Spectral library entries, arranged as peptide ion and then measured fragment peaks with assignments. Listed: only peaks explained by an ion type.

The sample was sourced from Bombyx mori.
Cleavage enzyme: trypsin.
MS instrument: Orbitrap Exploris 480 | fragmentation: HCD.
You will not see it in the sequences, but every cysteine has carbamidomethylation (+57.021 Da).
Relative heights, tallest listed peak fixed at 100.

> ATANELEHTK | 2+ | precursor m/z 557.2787
1) 129.1026;66 [y1-H2O]
2) 130.0868;28 [y1-NH3]
3) 145.0976;100 [a2]
4) 147.1131;47 [y1]
5) 155.0819;84 [b2-H2O]
6) 173.0930;60 [b2]
7) 226.1196;33 [b3-H2O]
8) 248.1617;28 [y2]
9) 367.2086;18 [y3-H2O]
10) 385.2205;39 [y3]
11) 496.2545;14 [y4-H2O]
12) 514.2654;31 [y4]
13) 627.3492;36 [y5]
14) 738.3788;14 [y6-H2O]
15) 756.3918;31 [y6]
16) 852.4205;12 [y7-H2O]
17) 853.4097;16 [y7-NH3]
18) 870.4344;50 [y7]
19) 941.4731;57 [y8]
Chance of being right: 0.99